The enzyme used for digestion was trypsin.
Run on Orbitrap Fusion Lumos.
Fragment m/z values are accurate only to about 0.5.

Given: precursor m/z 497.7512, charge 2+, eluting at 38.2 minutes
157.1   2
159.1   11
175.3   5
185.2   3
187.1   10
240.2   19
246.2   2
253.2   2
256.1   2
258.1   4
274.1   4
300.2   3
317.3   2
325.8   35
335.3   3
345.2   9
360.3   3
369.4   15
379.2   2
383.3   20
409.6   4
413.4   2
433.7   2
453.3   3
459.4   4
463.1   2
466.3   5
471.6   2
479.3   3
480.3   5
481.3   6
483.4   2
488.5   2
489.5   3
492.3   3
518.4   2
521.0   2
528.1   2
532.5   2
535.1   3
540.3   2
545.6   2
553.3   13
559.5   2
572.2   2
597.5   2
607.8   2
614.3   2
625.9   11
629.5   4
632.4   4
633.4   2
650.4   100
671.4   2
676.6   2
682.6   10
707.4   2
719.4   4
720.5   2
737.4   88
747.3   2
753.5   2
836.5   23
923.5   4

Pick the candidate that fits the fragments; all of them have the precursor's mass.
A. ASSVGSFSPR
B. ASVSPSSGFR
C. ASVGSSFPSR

The answer is B, ASVSPSSGFR.

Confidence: 99%
Peak assignments: y1 +R (175.3), y3 +GF (379.2), y4 +S (466.3), y5 +S (553.3), y6 +P (650.4), y6++ (325.8), y7 +S (737.4), y7++ (369.4), y8 +V (836.5), y9 +S (923.5), b2 +AS (159.1), b3 +V (258.1), b4 +S (345.2), y6-H2O (632.4), y7-H2O (719.4), b3-H2O (240.2), y7-H2O 13C (720.5)